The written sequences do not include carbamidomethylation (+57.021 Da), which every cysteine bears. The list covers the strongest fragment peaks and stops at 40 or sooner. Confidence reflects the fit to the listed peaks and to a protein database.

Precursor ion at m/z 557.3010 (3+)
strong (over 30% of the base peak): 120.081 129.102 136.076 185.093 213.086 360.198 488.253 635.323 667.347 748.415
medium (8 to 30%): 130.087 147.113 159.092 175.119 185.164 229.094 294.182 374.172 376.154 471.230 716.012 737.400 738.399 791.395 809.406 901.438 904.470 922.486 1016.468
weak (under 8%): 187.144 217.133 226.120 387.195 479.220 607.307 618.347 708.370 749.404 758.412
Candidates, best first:
  KSDYLTTLLFQANR: 0.99
Mods: none | Formula: C75H120N20O23 | Theoretical neutral mass: 1668.8835 Da | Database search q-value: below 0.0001 | Protein match: Cell division protein DivIB (divIB, A0AAX1K0R0) | Observed mass: 1668.881 Da | Order taken from the database: K1-L5, A12-N13
What each peak is: {"y1": 175.119, "y3": 360.198, "y4": 488.253, "y5": 635.323, "y6": 748.415, "b5": 607.307, "b6": 708.370, "b7": 809.406, "b8": 922.486, "y4-NH3": 471.230, "b7-H2O": 791.395, "b8-H2O": 904.470, "Imm-F": 120.081, "Imm-Y": 136.076}

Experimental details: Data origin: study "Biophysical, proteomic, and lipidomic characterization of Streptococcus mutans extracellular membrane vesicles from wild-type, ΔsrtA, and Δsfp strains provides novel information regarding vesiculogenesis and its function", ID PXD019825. Sample species: Streptococcus mutans serotype C. The sample: material: cytoplasmic membrane; medium: Terleckyj defined medium; genotype: srtA deletion. Peptides were produced with trypsin as the protease. The instrument was Q Exactive HF.